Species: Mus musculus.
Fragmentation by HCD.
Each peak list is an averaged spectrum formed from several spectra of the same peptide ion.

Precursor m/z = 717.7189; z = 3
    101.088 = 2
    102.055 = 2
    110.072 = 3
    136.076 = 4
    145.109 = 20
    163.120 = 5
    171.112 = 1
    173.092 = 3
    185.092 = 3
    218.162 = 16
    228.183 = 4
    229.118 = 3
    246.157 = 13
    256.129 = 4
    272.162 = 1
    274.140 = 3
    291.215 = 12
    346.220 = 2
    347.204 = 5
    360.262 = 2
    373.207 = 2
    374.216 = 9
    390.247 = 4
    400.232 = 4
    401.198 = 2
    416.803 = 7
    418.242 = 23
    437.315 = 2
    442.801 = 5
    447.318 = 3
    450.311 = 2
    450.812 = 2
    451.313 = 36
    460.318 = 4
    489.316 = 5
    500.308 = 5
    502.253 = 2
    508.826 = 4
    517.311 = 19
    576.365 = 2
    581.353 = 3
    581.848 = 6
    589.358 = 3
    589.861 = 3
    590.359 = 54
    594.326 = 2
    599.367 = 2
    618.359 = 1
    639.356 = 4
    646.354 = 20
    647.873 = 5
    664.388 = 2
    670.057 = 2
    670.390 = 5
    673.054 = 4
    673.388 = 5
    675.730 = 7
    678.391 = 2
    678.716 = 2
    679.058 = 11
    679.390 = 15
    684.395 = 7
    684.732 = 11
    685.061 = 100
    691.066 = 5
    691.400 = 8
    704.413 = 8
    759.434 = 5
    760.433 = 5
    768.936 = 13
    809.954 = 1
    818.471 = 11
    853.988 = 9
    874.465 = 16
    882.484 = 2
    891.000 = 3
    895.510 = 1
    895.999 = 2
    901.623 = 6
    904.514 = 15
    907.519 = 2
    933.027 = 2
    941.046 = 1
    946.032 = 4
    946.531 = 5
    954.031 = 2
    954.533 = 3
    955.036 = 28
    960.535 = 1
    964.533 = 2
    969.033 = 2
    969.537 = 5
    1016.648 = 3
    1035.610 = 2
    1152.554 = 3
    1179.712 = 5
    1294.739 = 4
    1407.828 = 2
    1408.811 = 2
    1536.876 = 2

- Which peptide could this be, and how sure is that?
  (+144.10)-TTAVEIDYDS(+79.97)LK(+144.10)RK(+144.10) (almost certain)

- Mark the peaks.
  102.055 [imm(E)]; 136.076 [imm(Y)]; 145.109 [intact tag]; 171.112 [int(AV)]; 173.092 [int(TA)]; 218.162 [a1+]; 229.118 [int(VE)]; 246.157 [b1+]; 272.162 [int(TAV)]; 291.215 [y1+]; 347.204 [b2+]; 360.262 [y3++]; 390.247 [a3+]; 400.232 [b3-H2O+]; 401.198 [int(TAVE)]; 416.803 [y4++]; 418.242 [b3+]; 447.318 [y2+]; 451.313 [y5-H3PO4++]; 489.316 [a4+]; 500.308 [y5++]; 508.826 [y6-H3PO4++]; 517.311 [b4+]; 590.359 [y7-H3PO4++]; 618.359 [a5+]; 646.354 [b5+]; 647.873 [y8-H3PO4++]; 685.061 [parent-H3PO4+++]; 704.413 [y9-H3PO4++]; 759.434 [b6+]; 768.936 [y10-H3PO4++]; 818.471 [y11-H3PO4++]; 853.988 [y12-H3PO4++]; 874.465 [b7+]; 901.623 [y5-H3PO4+]; 904.514 [y13-H3PO4++]; 1016.648 [y6-H3PO4+]; 1152.554 [b9+]; 1179.712 [y7-H3PO4+]; 1294.739 [y8-H3PO4+]; 1407.828 [y9-H3PO4+]; 1408.811 [y9-H3PO4+ M+1]; 1536.876 [y10-H3PO4+]

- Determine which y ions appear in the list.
  y1, y2, y3, y4 and y5.